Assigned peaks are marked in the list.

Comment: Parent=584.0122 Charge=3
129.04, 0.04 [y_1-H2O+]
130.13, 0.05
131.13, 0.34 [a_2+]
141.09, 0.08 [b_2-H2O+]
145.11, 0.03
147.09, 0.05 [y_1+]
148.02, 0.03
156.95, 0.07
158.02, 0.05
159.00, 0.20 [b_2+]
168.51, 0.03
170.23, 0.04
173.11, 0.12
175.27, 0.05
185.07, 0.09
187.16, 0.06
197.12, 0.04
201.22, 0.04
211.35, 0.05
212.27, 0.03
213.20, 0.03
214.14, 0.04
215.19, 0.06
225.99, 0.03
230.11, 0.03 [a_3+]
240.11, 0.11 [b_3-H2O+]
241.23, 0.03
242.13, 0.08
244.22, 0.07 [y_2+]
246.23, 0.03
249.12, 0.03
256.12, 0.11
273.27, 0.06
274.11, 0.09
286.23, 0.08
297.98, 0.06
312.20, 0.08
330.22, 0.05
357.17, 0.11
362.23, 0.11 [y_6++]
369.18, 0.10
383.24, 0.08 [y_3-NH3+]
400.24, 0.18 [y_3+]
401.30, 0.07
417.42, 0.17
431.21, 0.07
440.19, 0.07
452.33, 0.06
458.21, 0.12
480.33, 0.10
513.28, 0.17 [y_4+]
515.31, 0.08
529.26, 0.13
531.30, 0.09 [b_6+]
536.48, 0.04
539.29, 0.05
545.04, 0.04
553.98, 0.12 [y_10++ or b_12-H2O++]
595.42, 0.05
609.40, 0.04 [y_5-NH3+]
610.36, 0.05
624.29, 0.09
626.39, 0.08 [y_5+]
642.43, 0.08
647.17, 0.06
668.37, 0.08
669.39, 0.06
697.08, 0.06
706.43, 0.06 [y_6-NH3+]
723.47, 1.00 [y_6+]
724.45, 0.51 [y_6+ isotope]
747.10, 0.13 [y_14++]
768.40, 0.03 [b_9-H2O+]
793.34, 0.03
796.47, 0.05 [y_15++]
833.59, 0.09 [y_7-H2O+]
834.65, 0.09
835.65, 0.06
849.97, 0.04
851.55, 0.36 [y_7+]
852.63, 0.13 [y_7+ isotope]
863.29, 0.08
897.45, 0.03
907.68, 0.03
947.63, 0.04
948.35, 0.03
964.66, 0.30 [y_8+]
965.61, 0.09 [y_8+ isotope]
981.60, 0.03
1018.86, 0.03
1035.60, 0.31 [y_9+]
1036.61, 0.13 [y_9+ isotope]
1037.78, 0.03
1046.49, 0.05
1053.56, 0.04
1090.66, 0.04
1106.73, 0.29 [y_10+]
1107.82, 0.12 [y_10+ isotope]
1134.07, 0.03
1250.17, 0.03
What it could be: {"GTVGDTLAALQPLLRPK": "high, 99%"}
Explained intensity: 57%
Bonds covered: 13 of 16
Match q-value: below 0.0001
Source protein: Pyruvate dehydrogenase [ubiquinone] (poxB, A0QZB5)
Protein's organism: Mycolicibacterium smegmatis

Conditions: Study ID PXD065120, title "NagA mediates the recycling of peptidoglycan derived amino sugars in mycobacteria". The sample originates from Mycolicibacterium smegmatis. Sample conditions: material: whole cells; medium: Middlebrook 7H9; time: mid-exponential phase (OD600 0.8); genotype: nagA deletion mutant. Protease used: trypsin. MS/MS acquired on Orbitrap Fusion. Fragments were measured at unit resolution, so match them within 0.5 m/z.